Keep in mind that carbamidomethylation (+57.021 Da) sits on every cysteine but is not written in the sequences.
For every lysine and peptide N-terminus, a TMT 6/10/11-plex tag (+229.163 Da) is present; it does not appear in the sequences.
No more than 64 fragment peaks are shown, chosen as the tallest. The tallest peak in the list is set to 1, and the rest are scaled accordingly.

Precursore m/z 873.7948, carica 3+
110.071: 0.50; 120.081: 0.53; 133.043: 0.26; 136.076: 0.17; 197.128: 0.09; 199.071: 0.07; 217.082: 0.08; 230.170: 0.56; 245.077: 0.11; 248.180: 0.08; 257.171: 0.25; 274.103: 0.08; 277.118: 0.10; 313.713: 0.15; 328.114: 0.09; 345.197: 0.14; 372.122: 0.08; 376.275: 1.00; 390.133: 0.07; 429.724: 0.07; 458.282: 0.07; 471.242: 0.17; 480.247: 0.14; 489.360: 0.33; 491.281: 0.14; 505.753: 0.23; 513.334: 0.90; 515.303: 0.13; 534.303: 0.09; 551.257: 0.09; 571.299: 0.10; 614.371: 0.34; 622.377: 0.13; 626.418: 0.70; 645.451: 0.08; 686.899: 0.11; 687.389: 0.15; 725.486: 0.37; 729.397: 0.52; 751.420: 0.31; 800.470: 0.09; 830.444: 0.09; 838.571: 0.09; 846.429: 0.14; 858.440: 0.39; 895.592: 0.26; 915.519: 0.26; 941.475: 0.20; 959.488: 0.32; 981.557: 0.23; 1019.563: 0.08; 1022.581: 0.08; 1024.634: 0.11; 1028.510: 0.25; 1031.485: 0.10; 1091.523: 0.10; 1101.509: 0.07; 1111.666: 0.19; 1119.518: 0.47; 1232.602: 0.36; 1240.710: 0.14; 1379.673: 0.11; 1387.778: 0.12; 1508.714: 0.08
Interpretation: DLGVDETCLFESEGLVLHK (prob. 0.99)
Elemental formula: C110[13C]8H189N25[15N]2O37S
Theoretical neutral mass: 2618.3667 Da
Share of listed intensity explained: 72%
Protein: Growth arrest-specific protein 2 (Gas2, P11862)
Residues: 123-141
Precursor neutral mass: 2618.363 Da
Stretches of unproven order: none
Peak labels:
- Imm-H, 110.071
- Imm-F, 120.081
- Imm-C(cam), 133.043
- int. ES-H2O, 199.071
- int. ES, 217.082
- intact tag, 230.170
- int. DE, 245.077
- y2++, 257.171
- int. SEG, 274.103
- int. FE, 277.118
- y3++, 313.713
- b1+, 345.197
- y1+, 376.275
- b2+, 458.282
- y2+, 513.334
- b3+, 515.303
- b4+, 614.371
- y3+, 626.418
- y4+, 725.486
- b5+, 729.397
- a6+, 830.444
- y5+, 838.571
- b6+, 858.440
- y6+, 895.592
- b7-H2O+, 941.475
- b7+, 959.488
- y7+, 1024.634
- a8+, 1091.523
- b8-H2O+, 1101.509
- y8+, 1111.666
- b8+, 1119.518
- b9+, 1232.602
- y9+, 1240.710
- b10+, 1379.673
- y10+, 1387.778
- b11+, 1508.714

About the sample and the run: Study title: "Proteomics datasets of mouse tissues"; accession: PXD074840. Sample: Mus musculus. Conditions of this sample: strain: C57BL/6N; sex: male and female mixed in TMT set. Proteolysis: trypsin. Spectra were recorded on Orbitrap Exploris 240 using HCD fragmentation.